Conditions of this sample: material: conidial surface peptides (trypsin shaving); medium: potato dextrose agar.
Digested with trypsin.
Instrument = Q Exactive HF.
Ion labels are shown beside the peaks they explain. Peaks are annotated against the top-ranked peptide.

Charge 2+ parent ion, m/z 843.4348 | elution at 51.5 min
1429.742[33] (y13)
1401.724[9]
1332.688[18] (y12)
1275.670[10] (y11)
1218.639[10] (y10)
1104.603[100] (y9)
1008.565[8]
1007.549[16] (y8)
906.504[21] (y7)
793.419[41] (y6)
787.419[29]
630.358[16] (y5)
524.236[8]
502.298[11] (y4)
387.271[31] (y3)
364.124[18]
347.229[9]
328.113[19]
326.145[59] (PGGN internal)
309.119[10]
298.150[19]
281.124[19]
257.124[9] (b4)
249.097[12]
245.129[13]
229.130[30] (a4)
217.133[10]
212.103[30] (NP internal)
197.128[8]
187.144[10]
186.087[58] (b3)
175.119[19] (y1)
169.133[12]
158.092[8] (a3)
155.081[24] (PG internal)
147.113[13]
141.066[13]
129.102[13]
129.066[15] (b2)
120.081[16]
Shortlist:
#1 AGGAPGGNPTLYQDLVR | very strong, 99%
Modified residues: none
Formula: C73H116N22O24
Precursor error: +1.0 ppm
Explained intensity: 67%
Cleavages seen: 14 of 16
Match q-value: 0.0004
Measured neutral mass: 1684.855 Da
Order not fixed by the main ion series: A1-G2, L15-V16